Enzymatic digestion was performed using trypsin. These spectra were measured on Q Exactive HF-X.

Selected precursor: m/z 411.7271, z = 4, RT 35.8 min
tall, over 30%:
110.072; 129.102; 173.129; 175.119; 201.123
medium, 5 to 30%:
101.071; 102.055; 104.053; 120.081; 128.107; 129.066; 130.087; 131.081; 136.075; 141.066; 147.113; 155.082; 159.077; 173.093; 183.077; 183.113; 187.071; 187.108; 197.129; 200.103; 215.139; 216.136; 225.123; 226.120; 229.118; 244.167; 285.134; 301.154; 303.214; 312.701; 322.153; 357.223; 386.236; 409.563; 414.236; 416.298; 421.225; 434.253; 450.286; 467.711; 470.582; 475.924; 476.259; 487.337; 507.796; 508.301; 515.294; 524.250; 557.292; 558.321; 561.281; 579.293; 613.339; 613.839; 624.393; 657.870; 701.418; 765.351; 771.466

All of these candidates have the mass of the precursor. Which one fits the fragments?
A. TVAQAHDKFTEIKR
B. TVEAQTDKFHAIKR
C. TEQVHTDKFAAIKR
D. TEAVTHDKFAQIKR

Candidate B.

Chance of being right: 0.99
Matched peaks: 101.07 is Q immonium; 102.06 is E immonium; 110.07 is H immonium; 120.08 is F immonium; 173.13 is a2; 175.12 is y1; 183.11 is b2-18; 200.10 is AQ internal; 201.12 is b2; 229.12 is VE internal; 244.17 is y4^2; 285.13 is FH internal; 301.15 is AQT internal; 303.21 is y2; 312.70 is y5^2; 386.24 is y6^2; 416.30 is y3; 450.29 is y7^2; 487.34 is y4; 507.80 is y8^2; 508.30 is y8^2+i; 558.32 is y9^2; 579.29 is b10^2; 613.34 is y10-18^2; 613.84 is y10-17^2; 624.39 is y5; 657.87 is y11^2; 771.47 is y6